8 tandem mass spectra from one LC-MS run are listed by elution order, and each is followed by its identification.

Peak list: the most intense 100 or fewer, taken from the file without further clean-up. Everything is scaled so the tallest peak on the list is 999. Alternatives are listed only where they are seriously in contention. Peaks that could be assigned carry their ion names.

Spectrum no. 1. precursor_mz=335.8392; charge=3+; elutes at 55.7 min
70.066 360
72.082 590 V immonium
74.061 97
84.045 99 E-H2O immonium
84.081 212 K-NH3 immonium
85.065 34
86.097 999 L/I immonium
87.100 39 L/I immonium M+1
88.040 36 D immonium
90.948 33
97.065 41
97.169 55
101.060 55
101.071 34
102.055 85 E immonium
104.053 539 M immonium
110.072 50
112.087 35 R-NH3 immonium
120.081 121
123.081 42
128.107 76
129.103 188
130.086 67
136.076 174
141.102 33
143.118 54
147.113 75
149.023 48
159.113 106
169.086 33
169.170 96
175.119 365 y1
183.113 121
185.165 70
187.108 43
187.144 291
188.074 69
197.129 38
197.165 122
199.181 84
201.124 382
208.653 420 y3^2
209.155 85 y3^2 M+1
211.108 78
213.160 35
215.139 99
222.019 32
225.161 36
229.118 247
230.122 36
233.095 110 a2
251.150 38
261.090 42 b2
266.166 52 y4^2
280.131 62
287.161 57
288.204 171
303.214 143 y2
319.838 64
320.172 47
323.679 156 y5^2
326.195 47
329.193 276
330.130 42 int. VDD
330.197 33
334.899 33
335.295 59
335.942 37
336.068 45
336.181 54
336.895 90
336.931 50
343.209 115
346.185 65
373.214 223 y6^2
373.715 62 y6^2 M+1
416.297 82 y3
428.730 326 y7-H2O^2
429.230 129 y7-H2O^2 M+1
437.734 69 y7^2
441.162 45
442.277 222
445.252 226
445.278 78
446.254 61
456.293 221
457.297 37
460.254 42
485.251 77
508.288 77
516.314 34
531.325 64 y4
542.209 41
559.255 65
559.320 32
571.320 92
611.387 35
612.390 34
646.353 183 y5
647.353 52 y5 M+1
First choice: MEVDDLKR, almost certain, 99%
Intensity explained: 45%
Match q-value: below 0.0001

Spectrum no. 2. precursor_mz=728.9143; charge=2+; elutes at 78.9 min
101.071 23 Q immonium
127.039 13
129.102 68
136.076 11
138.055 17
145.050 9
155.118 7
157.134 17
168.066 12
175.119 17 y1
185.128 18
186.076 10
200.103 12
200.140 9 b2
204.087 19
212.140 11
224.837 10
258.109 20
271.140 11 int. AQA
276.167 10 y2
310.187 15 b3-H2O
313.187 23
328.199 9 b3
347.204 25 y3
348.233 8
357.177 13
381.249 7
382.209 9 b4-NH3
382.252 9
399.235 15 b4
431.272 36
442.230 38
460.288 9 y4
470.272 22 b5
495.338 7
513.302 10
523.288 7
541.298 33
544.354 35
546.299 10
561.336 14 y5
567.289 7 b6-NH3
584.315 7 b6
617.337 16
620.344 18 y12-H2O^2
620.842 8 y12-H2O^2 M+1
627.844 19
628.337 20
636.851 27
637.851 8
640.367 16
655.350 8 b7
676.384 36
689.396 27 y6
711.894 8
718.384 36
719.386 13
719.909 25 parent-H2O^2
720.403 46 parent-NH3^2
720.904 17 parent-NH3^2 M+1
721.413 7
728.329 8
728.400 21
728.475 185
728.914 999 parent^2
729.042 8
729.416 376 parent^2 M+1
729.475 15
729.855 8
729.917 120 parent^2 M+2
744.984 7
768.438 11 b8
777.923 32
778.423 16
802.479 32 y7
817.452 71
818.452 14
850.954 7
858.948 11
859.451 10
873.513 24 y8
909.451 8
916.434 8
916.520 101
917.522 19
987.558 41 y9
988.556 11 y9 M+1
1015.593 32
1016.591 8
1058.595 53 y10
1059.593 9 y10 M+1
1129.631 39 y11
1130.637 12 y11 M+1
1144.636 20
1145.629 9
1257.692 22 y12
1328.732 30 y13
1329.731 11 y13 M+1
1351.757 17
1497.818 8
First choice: KAQAANAIQTIATR, almost certain, 99%
Intensity explained: 62%
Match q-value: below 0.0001
Further peaks fit a co-eluting peptide: ALQEVVVTADQRK, 2+, precursor 728.91. Ions: b2 185.128, b3 313.187, y3 431.272, b4 442.230, b5 541.298, y4 546.299, y5 617.337, b6 640.367, y6 718.384, y7 817.452, y8 916.520, y9 1015.593, y10 1144.636

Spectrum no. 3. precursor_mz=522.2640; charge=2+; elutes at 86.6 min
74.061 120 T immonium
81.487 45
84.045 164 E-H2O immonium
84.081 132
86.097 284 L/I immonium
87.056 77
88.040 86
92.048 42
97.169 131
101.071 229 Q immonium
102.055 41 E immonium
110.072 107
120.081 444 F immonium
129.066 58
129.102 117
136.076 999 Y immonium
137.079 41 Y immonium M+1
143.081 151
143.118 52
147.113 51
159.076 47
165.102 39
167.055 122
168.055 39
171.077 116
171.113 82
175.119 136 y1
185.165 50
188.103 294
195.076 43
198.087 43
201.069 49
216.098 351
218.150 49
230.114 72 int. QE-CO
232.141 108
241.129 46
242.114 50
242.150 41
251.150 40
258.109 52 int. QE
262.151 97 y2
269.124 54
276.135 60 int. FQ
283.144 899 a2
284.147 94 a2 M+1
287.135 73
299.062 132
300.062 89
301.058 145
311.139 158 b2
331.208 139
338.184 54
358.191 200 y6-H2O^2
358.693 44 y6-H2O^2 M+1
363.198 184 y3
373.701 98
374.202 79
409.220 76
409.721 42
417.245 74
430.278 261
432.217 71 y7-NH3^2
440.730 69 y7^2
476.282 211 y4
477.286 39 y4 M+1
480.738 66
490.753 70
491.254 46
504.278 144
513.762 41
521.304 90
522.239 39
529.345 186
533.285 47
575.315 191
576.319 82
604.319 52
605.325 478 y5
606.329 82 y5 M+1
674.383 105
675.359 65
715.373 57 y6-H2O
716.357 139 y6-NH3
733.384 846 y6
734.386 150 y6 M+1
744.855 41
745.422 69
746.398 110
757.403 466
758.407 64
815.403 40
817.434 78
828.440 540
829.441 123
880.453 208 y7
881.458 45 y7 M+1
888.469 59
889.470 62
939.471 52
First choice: YFQELTSR, almost certain, 99%
Intensity explained: 49%
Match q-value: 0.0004

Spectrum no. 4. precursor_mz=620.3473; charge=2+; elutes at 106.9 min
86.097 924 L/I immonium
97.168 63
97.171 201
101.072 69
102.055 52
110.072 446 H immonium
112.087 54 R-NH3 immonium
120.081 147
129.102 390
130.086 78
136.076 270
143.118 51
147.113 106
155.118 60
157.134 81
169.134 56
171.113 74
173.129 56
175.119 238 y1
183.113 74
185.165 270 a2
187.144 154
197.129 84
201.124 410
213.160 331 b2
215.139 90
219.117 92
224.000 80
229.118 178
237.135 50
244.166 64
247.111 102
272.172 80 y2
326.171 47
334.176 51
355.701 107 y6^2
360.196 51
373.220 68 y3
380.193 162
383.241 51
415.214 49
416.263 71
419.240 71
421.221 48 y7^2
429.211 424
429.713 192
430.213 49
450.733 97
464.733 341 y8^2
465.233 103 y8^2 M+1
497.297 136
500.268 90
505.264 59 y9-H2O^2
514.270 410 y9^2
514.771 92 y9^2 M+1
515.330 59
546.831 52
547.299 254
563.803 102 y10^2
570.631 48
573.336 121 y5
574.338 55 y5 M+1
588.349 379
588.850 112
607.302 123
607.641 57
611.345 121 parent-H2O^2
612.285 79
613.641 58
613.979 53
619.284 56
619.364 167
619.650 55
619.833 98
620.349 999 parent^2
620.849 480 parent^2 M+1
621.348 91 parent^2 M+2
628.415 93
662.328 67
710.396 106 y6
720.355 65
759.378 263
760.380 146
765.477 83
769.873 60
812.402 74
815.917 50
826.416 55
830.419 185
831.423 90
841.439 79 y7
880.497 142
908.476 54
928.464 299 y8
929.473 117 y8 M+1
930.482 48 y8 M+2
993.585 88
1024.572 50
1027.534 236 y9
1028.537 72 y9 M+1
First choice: LVVSMHSLTPR, almost certain, 99%
Intensity explained: 45%
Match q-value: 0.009

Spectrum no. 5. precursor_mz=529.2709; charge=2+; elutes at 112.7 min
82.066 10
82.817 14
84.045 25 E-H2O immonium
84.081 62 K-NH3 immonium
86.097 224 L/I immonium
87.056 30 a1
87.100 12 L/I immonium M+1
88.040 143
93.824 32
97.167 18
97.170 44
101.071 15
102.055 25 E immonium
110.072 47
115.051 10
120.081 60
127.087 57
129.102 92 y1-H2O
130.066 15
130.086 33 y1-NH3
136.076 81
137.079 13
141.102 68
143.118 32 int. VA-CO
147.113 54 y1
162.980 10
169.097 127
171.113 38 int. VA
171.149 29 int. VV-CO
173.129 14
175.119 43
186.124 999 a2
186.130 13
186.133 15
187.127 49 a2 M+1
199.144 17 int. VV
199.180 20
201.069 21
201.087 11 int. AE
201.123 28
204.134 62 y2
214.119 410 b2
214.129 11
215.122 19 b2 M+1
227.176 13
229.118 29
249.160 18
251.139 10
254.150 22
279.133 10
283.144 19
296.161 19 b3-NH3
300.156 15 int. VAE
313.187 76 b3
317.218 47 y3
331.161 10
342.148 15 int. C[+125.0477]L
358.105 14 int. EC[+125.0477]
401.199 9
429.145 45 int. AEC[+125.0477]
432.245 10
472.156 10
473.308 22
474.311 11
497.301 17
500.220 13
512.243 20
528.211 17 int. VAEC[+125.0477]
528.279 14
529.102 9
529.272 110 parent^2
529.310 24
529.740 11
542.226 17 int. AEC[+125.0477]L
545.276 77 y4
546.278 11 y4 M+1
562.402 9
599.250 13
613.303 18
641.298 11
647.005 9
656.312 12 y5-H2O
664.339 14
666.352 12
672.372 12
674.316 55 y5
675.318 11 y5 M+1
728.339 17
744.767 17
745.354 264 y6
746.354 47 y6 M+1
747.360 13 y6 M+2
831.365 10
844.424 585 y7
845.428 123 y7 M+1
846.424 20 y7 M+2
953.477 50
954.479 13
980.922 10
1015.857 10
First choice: NVVAEC[+125.0477]LGK, almost certain, 99%
Intensity explained: 72%
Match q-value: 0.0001

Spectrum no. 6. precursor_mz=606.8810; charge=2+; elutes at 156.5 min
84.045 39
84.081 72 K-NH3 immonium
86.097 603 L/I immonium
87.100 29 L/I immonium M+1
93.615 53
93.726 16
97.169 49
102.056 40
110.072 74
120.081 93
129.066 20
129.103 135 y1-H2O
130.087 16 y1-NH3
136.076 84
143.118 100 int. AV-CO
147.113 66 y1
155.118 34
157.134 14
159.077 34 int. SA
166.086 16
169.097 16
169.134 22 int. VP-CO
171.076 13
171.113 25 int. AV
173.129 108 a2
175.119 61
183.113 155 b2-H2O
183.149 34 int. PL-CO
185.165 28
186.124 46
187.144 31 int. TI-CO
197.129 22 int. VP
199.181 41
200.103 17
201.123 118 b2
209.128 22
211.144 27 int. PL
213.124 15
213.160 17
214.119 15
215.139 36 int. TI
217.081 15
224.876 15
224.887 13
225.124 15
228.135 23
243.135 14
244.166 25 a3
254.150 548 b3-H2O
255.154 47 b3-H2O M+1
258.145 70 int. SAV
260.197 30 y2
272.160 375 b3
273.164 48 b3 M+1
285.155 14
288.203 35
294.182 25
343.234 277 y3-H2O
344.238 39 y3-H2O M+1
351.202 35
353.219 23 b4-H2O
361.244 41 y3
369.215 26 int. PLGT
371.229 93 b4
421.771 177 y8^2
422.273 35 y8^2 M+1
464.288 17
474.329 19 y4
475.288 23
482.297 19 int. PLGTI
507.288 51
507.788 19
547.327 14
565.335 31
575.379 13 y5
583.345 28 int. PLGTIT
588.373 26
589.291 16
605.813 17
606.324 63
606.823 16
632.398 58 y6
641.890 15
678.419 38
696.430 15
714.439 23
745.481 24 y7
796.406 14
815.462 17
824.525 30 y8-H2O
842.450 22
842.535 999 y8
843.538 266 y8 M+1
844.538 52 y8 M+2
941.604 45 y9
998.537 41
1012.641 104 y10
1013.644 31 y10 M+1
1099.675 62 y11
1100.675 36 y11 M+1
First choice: ISAVPLGTITLK, almost certain, 99%
Intensity explained: 78%
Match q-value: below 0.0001

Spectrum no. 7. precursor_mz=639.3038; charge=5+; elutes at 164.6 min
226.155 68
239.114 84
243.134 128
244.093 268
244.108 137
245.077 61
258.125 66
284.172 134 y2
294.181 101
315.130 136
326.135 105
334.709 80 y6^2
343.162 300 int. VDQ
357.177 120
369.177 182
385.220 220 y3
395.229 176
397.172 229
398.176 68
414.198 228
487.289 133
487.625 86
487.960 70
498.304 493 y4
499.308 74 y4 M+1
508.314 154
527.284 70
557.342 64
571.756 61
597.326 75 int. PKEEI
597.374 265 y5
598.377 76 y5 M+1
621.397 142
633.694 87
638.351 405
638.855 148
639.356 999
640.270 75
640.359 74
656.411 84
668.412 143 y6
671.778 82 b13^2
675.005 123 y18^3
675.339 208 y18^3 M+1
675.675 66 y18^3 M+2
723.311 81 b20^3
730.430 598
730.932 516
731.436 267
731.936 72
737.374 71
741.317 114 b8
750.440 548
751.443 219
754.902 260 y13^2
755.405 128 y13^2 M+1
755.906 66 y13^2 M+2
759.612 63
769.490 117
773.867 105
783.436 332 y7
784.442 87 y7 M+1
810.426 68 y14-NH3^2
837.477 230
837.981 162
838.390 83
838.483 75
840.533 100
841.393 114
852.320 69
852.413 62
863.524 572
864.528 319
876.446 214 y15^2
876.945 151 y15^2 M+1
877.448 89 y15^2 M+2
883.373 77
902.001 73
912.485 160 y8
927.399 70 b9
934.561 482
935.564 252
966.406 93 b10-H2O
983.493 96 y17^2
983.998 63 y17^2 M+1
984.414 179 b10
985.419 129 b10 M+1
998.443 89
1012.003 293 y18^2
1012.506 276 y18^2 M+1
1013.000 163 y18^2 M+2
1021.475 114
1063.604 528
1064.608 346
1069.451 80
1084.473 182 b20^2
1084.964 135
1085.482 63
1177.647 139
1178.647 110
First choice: TGDGTHATWGWGDVDQPKEEIEDAVITHK, almost certain, 99%
Intensity explained: 33%
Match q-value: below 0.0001

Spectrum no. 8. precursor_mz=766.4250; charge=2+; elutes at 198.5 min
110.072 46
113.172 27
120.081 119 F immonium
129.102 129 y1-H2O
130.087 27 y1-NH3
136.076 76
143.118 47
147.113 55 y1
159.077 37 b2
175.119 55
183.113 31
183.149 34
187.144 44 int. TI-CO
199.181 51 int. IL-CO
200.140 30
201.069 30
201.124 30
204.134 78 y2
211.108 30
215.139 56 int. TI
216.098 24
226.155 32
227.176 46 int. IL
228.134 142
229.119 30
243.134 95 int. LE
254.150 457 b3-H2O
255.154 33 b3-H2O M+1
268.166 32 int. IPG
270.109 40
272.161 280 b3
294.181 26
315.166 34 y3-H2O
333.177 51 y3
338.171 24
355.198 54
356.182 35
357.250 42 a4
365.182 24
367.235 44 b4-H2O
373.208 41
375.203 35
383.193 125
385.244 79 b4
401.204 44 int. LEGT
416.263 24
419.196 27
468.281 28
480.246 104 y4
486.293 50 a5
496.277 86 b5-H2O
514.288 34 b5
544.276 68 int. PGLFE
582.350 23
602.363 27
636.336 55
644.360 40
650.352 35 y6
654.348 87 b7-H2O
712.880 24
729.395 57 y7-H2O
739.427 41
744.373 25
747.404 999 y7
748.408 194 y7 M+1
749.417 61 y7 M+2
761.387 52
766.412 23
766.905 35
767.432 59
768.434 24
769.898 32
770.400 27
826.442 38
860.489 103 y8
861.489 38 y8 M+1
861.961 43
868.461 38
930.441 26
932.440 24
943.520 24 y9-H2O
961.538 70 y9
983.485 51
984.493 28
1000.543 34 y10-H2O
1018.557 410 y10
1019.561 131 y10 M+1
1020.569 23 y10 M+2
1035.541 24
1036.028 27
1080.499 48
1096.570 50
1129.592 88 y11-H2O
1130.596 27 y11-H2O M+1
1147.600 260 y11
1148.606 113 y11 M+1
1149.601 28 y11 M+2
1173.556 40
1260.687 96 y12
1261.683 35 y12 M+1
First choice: GTILEGTIPGLFEGK, almost certain, 99%
Intensity explained: 71%
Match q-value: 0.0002

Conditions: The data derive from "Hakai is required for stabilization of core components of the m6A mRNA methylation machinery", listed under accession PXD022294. Organism of origin: Drosophila melanogaster. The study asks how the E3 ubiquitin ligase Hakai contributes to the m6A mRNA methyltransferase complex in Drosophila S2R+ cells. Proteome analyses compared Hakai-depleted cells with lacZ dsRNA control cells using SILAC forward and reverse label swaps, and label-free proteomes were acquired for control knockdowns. Sample conditions: strain: S2R+; material: cells; genotype: control knockdown (lacZ dsRNA). The peptides result from digestion with trypsin. Instrument used: Q Exactive Plus. Fragmentation used: HCD.